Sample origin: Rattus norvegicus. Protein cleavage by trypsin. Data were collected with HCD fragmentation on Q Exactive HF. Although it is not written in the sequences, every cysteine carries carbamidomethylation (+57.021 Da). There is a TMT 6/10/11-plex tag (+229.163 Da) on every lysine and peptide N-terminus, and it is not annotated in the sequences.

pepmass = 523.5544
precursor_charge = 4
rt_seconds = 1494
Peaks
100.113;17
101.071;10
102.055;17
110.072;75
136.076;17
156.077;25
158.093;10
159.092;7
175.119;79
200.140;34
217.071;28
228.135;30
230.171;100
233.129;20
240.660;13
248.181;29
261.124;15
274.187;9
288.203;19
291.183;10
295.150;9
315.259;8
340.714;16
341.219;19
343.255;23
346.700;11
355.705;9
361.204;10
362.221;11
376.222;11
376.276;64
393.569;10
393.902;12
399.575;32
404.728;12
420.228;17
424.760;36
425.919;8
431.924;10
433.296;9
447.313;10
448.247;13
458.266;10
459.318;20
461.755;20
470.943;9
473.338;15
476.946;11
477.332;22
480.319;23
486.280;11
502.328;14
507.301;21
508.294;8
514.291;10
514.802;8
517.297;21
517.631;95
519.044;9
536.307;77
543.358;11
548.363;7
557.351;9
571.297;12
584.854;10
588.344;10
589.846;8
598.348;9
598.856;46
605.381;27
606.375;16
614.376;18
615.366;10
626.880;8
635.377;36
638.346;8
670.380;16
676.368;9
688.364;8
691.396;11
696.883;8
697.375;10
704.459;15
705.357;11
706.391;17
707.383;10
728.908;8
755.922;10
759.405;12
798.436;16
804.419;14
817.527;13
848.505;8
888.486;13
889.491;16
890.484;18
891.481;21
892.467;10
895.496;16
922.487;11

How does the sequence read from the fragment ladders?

Precursor neutral mass is 2090.188 Da (m/z 523.5544, charge state 4+).

Starting from water plus a proton (19.018), the y series reads from the C-terminus:
y1 376.276: +357.258 = K(+229.16)
y2 536.307: +160.031 = C(+57.02)
y3 635.377: +99.070 = V
y4 798.436: +163.059 = Y
y5 895.496: +97.060 = P
From the last y ion to the intact peptide (MH+): 1195.70 = an unassigned stretch

b series (read from the N-terminus; start 1.007, a proton):
b1 343.255: +342.248 = L/I with the terminal +229.16
b2 480.319: +137.064 = H

Across the two ladders, b 480.319 to the complement of y 895.496: 716.39 = an unassigned stretch

Together the steps give LH[716.39 Da]PYVCK, with each open stretch written as its mass. Read L as L or I.

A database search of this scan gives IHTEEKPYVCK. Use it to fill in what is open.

716.39 = TEEK[TMT6plex] (calculated 716.391)
Calculated mass 2090.180 Da; observed 2090.188 Da.

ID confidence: secure
Peak annotations:
102.06	imm E
110.07	imm H
136.08	imm Y
230.17	tag ion
240.66	b(2)²⁺
291.18	b(3)²⁺
315.26	a(1)
343.26	b(1)
346.70	b(4)-H2O²⁺
355.71	b(4)²⁺
376.28	y(1)
399.58	b(6)³⁺
420.23	b(5)²⁺
431.92	b(7)³⁺
448.25	y(5)²⁺
480.32	b(2)
486.28	b(8)³⁺
519.04	precursor-H2O⁴⁺
536.31	y(2)
589.85	b(6)-H2O²⁺
598.86	b(6)²⁺
626.88	y(6)²⁺
635.38	y(3)
691.40	y(7)²⁺
728.91	b(8)²⁺
755.92	y(8)²⁺
798.44	y(4)
895.50	y(5)